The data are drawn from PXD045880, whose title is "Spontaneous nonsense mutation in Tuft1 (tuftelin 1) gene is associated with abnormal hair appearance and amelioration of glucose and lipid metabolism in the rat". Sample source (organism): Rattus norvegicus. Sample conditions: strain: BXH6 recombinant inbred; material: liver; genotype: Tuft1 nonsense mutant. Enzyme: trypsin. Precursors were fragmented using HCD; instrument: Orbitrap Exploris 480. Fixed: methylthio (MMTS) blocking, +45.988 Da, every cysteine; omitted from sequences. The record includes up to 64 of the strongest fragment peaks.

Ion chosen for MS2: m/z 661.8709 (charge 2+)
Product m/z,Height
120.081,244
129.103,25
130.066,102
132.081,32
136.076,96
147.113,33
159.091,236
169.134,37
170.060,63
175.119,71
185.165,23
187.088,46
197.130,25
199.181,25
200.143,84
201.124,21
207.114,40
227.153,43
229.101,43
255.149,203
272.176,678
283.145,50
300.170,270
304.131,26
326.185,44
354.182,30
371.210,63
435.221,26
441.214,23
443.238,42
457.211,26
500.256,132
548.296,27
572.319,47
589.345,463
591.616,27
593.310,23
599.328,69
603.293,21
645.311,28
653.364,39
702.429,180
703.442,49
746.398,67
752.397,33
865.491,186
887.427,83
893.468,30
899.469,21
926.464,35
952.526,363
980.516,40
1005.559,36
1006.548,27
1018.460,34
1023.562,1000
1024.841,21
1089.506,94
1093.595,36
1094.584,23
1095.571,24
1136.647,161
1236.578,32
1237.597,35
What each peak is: y1 (175.119), y5 (589.345), y6 (702.429), y7 (865.491), y8 (952.526), y9 (1023.562), y10 (1136.647), b2 (300.170), b3 (371.210), y5-NH3 (572.319), y9-H2O (1005.559), b5-H2O (603.293), a2 (272.176), internal-LASY (435.221), immonium F (120.081), immonium Y (136.076), immonium W (159.091)
Best hit: WLASYLPGFLR
ID confidence: near certain
Mods: none | Calculated mass: 1321.7183 Da | Mass error: +6.8 ppm | Explained intensity: 66% | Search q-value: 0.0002 | Protein: Dehydrogenase/reductase SDR family member 1 (Dhrs1, F7F1T8) | Neutral mass: 1321.727 Da | Order not shown by the fragments: P7-L10